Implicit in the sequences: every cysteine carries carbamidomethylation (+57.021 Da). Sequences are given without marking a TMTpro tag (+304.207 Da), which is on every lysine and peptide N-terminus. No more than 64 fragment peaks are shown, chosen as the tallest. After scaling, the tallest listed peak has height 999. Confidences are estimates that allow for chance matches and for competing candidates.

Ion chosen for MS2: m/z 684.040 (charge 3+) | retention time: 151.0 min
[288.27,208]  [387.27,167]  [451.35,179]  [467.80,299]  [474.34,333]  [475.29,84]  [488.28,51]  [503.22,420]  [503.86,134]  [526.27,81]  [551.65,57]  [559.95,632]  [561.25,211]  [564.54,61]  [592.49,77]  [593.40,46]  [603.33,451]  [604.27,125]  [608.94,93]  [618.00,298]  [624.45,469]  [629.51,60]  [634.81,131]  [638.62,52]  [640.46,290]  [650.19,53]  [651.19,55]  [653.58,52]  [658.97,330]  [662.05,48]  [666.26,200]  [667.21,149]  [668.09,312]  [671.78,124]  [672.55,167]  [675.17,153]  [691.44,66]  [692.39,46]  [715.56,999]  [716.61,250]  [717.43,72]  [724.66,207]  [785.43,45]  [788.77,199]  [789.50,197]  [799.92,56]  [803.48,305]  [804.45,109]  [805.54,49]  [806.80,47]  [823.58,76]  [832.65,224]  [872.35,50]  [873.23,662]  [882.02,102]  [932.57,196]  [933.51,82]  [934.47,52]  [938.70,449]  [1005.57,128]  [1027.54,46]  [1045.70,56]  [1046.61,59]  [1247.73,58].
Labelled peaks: 288.27 y2 | 387.27 y3 | 467.80 b6^2+ | 474.34 y4 | 475.29 y4 isotope | 559.95 b8^2+ | 592.49 b3 | 603.33 y5 | 604.27 y5 isotope | 624.45 b9^2+ | 658.97 b10-H2O^2+ | 668.09 b10^2+ | 691.44 b4 | 715.56 b11-H2O^2+ | 724.66 b11^2+ | 785.43 y7-H2O | 788.77 b12^2+ | 803.48 y7 | 804.45 y7 isotope | 832.65 b13^2+ | 873.23 b14-H2O^2+ | 882.02 b14^2+ | 932.57 y8 | 933.51 y8 isotope | 938.70 b15^2+ | 1005.57 b7 | 1045.70 y9 | 1247.73 b9
Best candidate: TDAVNEALESLESVLR, 0.99
Modifications: only the fixed ones | Monoisotopic mass: 2049.0915 Da | Intensity explained: 64% | Cleavages seen: 12 of 15 | Source protein: Utrophin (UTRN, P46939) | Residues: 1266-1281 | Species: Homo sapiens | Neutral mass: 2049.098 Da | Stretches of unproven order: T1-A3, N5-E6

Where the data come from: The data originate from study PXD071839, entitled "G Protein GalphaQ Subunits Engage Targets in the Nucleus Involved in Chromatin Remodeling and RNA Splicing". The origin of the sample is Homo sapiens. Sample details: strain: HEK293A; material: cells; extract: streptavidin pulldown of biotinylated proteins; multiplexed conditions: Galphaq(Q209L)-TurboID, Galphaq(wild type)-TurboID, TurboID-CaaX control. The proteins underwent trypsin digestion. MS instrument: Orbitrap Fusion | fragmentation: CID. Low-resolution MS/MS; allow 0.5 m/z on fragment masses.